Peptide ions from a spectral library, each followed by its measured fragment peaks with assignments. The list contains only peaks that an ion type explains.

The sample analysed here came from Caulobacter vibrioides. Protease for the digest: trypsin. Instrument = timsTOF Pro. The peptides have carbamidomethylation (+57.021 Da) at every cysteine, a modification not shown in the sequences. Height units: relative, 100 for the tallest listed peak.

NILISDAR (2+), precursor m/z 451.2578
246.15 5 y2
341.21 2 b3
361.18 2 y3
431.19 3 y4-NH3
448.21 14 y4
454.30 1 b4
543.28 4 y5-H2O
544.27 1 y5-NH3
561.30 37 y5
638.35 1 b6-H2O
656.36 2 b6
656.37 8 y6-H2O
674.38 100 y6
787.47 3 y7
ID confidence: firm

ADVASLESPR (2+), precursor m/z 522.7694
255.14 3 y2-NH3
272.17 5 y2
286.14 11 b3
357.17 4 b4
359.20 6 y3
488.24 7 y4
601.33 22 y5
688.36 100 y6
741.39 11 y7-H2O
759.39 78 y7
858.48 3 y8
973.49 8 y9
ID confidence: firm

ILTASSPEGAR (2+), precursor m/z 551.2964
227.17 6 b2
303.17 2 y3
328.22 3 b3
381.25 3 b4-H2O
387.69 2 y8^2
429.21 2 y9-H2O^2
432.22 2 y4
485.75 11 y10-H2O^2
529.27 20 y5
542.29 6 p-H2O^2
616.30 20 y6
685.33 3 y7-H2O
686.32 4 y7-NH3
703.34 31 y7
774.37 42 y8
857.41 5 y9-H2O
875.42 100 y9
988.49 13 y10
ID confidence: firm

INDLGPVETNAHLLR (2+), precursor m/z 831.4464
343.16 37 b3
401.28 17 y3
428.25 10 a4
456.25 14 b4
477.26 3 y8^2
513.27 10 b5
538.34 12 y4
575.32 15 y10^2
575.82 20 y10^2 13C
651.38 6 y12-H2O^2
692.35 4 b7-NH3
717.89 24 y13^2
723.42 4 y6
765.89 5 y14-H2O^2
774.91 7 y14^2
822.95 6 p-NH3^2
823.45 8 p-NH3^2 13C
824.47 18 y7
838.42 6 b8
953.51 29 y8
1052.59 5 y9
1149.64 18 y10
1206.66 100 y11
1319.74 19 y12
ID confidence: firm

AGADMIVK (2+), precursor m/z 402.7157
329.68 8 y6-H2O^2
359.27 12 y3
431.19 11 internal-ADMI
490.31 10 y4
559.25 6 b6
588.31 5 y5-NH3
605.33 77 y5
676.37 77 y6
733.39 100 y7
ID confidence: firm